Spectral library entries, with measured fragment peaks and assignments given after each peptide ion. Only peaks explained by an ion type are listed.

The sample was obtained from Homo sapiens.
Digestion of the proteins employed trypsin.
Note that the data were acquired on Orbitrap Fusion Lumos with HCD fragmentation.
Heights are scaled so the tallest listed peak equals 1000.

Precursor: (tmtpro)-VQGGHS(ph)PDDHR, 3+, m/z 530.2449
1. pic 110.071 / 445 imm H
2. pic 112.087 / 41 imm R-NH3
3. pic 157.108 / 27 y1-H2O
4. pic 158.092 / 42 y1-NH3
5. pic 167.093 / 30 int GH-CO
6. pic 175.119 / 398 y1
7. pic 195.088 / 29 int GH
8. pic 294.167 / 84 y2-H2O
9. pic 295.151 / 56 y2-NH3
10. pic 305.214 / 89 intact tag
11. pic 312.178 / 1000 y2
12. pic 376.288 / 78 a1
13. pic 392.225 / 88 b5(2+)
14. pic 404.283 / 196 b1
15. pic 423.186 / 43 y7-H3PO4(2+)
16. pic 426.736 / 161 b6-H3PO4(2+)
17. pic 427.205 / 87 y3
18. pic 497.585 / 54 prec-H3PO4(3+)
19. pic 504.346 / 33 a2
20. pic 532.341 / 119 b2
21. pic 532.776 / 70 b8-H3PO4(2+)
22. pic 589.363 / 120 b3
23. pic 590.289 / 175 b9-H3PO4(2+)
24. pic 618.389 / 67 a4
25. pic 621.274 / 39 y5-H2O
26. pic 639.284 / 238 y5
27. pic 646.384 / 403 b4
28. pic 708.305 / 135 y6-H3PO4
29. pic 845.363 / 28 y7-H3PO4
30. pic 959.406 / 79 y9-H3PO4
31. pic 1087.464 / 48 y10-H3PO4
Probability correct: 99%

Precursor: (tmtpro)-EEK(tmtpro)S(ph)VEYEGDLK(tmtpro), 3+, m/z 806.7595
1. pic 136.076 / 177 imm Y
2. pic 305.214 / 857 intact tag
3. pic 434.257 / 189 b1
4. pic 451.320 / 1000 y1
5. pic 532.815 / 95 b4-H3PO4(2+)
6. pic 563.299 / 135 b2
7. pic 564.404 / 171 y2
8. pic 646.869 / 121 b6-H3PO4(2+)
9. pic 774.102 / 160 prec-H3PO4(3+)
10. pic 865.494 / 101 y5
11. pic 1028.559 / 104 y6
Probability correct: 99%

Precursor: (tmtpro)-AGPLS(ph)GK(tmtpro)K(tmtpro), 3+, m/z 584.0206
1. pic 305.215 / 372 intact tag
2. pic 348.257 / 132 a1
3. pic 376.252 / 373 b1
4. pic 433.273 / 257 b2
5. pic 451.320 / 308 y1
6. pic 470.826 / 98 y3(2+)
7. pic 505.336 / 60 y4-H3PO4(2+)
8. pic 551.361 / 1000 prec-H3PO4(3+)
9. pic 601.382 / 48 b7-H3PO4(2+)
10. pic 610.405 / 155 y6-H3PO4(2+)
11. pic 615.415 / 70 a4
12. pic 638.916 / 220 y7-H3PO4(2+)
13. pic 643.410 / 100 b4
14. pic 712.432 / 104 b5-H3PO4
15. pic 1009.665 / 67 y4-H3PO4
Probability correct: 99%

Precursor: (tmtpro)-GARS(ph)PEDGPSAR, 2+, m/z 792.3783
1. pic 158.092 / 26 y1-NH3
2. pic 175.119 / 119 y1
3. pic 246.156 / 27 y2
4. pic 362.236 / 31 b1
5. pic 430.241 / 27 y4
6. pic 469.251 / 80 y5-H2O
7. pic 470.235 / 68 y5-NH3
8. pic 487.262 / 751 y5
9. pic 527.257 / 20 y10-H3PO4(2+)
10. pic 549.249 / 26 b7(2+)
11. pic 589.374 / 64 b3
12. pic 602.290 / 41 y6
13. pic 656.335 / 22 b11-H3PO4(2+)
14. pic 658.395 / 161 b4-H3PO4
15. pic 743.389 / 1000 prec-H3PO4(2+)
16. pic 810.372 / 44 y8-H2O
17. pic 828.383 / 175 y8
18. pic 884.493 / 29 b6-H3PO4
19. pic 897.405 / 46 y9-H3PO4
20. pic 999.516 / 186 b7-H3PO4
21. pic 1097.493 / 45 b7
Probability correct: 99%